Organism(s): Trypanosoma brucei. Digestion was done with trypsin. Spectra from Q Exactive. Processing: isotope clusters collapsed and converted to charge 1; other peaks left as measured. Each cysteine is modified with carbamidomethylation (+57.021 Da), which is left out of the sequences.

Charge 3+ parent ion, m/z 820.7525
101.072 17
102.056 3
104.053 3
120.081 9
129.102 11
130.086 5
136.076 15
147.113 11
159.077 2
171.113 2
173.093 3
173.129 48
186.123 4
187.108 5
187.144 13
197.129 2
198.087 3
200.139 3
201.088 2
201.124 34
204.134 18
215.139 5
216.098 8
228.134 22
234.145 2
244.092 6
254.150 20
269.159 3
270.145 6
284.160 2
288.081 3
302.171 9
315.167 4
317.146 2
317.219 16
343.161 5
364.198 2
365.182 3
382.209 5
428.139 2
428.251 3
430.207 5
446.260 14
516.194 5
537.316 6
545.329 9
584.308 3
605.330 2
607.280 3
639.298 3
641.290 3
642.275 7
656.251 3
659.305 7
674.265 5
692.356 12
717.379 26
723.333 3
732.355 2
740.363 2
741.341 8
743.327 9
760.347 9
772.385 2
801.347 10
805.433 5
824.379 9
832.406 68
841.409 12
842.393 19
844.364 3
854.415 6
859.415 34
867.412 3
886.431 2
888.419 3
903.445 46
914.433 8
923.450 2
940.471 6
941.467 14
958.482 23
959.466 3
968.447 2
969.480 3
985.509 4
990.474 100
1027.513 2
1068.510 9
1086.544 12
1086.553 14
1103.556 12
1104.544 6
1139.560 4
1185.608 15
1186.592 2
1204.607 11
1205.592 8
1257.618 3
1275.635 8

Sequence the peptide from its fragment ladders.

The 3+ precursor at m/z 820.7525 corresponds to a neutral mass of 2459.236 Da.

Reading from the C-terminal end, the y series starts at water plus a proton (19.018):
y1 147.113: +128.095 = K
y2 204.134: +57.021 = G
y3 317.219: +113.085 = L/I
y4 446.260: +129.041 = E
y5 545.329: +99.069 = V
y7 717.379: +172.050 = possibly D + G (order not shown)
y8 832.406: +115.027 = tentatively D
y9 903.445: +71.039 = A
y10 990.474: +87.029 = S
y11 1103.556: +113.082 = L/I
y12 1204.607: +101.051 = T
y13 1275.635: +71.028 = A
Step from the last y ion to MH+: 1184.61 = an open gap

The b series goes from the N-terminus, and its starting value is a proton (1.007):
b2 201.124: +200.117 = possibly L/I + S, or T + V (order not shown)
b3 302.171: +101.047 = T
b ion 760.347: +458.176 = an open gap
b ion 859.415: +99.068 = V
b ion 958.482: +99.067 = V
b ion 1086.544: +128.062 = Q
b ion 1185.608: +99.064 = V

Sequence with mass gaps: [200.117]T[458.176]VVQVATLSA[115.027][172.050]VELGK. Any L could be I.

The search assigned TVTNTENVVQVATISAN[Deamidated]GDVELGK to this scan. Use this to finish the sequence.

200.117: TV, 200.116 by calculation
458.176: NTEN, 458.176 by calculation
115.027: N[Deamidated], 115.027 by calculation
172.050: GD, 172.048 by calculation
Whole peptide: calculated 2459.239 Da, measured 2459.236.

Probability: 99%
Ion assignments: 101.07: imm Q, 102.06: imm E, 129.10: y1-H2O, 130.09: y1-NH3, 147.11: y1, 159.08: SA internal, 171.11: VA internal, 173.09: AT internal, 173.13: a2, 186.12: y2-H2O, 187.11: y2-NH3, 187.14: TI-CO internal, 197.13: TI-H2O internal, 198.09: TN-H2O internal, 200.14: VQ-CO internal, 201.12: b2, 204.13: y2, 215.14: TI internal, 216.10: TN internal, 228.13: VQ internal, 244.09: EN internal, 284.16: b3-H2O, 288.08: N[Deamidated]GD internal, 302.17: b3, 315.17: VTN internal, 317.15: TNT internal, 317.22: y3, 343.16: ENV internal, 428.25: y4-H2O, 446.26: y4, 545.33: y5, 717.38: y7, 732.36: a7, 743.33: b7-NH3, 760.35: b7, 832.41: y8, 841.41: b8-H2O, 842.39: b8-NH3, 859.42: b8, 903.45: y9, 940.47: b9-H2O, 941.47: b9-NH3, 958.48: b9, 990.47: y10, 1086.54: b10, 1103.56: y11, 1185.61: b11, 1186.59: y12-H2O, 1204.61: y12, 1257.62: y13-H2O, 1275.64: y13